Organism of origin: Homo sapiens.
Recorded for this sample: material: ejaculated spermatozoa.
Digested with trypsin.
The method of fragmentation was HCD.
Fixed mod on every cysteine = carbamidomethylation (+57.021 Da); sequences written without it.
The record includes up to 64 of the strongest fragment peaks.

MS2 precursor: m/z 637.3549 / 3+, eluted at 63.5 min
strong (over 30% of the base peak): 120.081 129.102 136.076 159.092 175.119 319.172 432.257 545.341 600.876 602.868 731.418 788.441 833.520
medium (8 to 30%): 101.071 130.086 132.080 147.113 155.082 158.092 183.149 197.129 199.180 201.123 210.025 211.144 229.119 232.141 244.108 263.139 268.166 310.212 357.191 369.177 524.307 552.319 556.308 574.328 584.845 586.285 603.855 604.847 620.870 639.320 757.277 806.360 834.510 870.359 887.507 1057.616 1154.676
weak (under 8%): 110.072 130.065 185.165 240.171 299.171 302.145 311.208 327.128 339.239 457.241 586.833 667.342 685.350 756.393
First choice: LN[Deamidated]ASAQVAPGLVGWLISGR
Confidence in the match: favoured
Also possible: LNASAQ[Deamidated]VAPGLVGWLISGR - outside chance
Protein match: BPI fold-containing family A member 3 (BPIFA3, Q9BQP9)
Neutral mass: 1909.043 Da
Fragment ions for the first candidate:
101.071  imm(Q)
155.082  int PG
158.092  y1-17
159.092  imm(W)
175.119  y1
201.123  a2
229.119  b2
232.141  y2
244.108  int GW
268.166  int VAP
299.171  int AQV
302.145  y3-17
319.172  y3
357.191  int GWL
369.177  b4-18
432.257  y4
545.341  y5
586.285  b6
604.847  y12-17^2
667.342  b7-18
685.350  b7
731.418  y6
756.393  b8
788.441  y7
887.507  y8
1057.616  y10
1154.676  y11